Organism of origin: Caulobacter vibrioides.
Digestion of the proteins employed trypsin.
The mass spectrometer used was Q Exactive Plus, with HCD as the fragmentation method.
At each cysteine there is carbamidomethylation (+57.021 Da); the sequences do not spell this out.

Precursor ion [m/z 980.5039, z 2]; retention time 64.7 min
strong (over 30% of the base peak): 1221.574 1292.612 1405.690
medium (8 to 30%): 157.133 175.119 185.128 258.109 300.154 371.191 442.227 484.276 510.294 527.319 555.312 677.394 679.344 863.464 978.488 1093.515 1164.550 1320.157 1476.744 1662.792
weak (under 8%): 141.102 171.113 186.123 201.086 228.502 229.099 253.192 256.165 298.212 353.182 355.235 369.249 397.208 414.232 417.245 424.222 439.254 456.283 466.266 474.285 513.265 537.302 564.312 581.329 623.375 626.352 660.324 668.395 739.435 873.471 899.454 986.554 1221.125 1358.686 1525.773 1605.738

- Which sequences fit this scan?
  AILGEALAGADDGELFLER (confident, 99%)

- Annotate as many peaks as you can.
  157.133 a2, 171.113 internal LG, 175.119 y1, 185.128 b2, 201.086 internal EA, 256.165 internal ALA, 258.109 internal GEA, 298.212 b3, 300.154 internal LGE, 355.235 b4, 371.191 internal LGEA, 417.245 y3, 456.283 a5, 466.266 b5-H2O, 484.276 b5, 527.319 a6, 537.302 b6-H2O, 555.312 b6, 564.312 y4, 668.395 b7, 677.394 y5, 739.435 b8, 863.464 y7, 978.488 y8, 1093.515 y9, 1164.550 y10, 1221.574 y11, 1292.612 y12, 1405.690 y13, 1476.744 y14, 1662.792 y16

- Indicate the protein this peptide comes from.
  Zn-dependent protease TldD (CCNA_03522, A0A0H3CDI5), residues 25 to 43.

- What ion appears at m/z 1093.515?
  Peak m/z 1093.515 -> y9: the last 9 residues (DDGELFLER), charge 1+.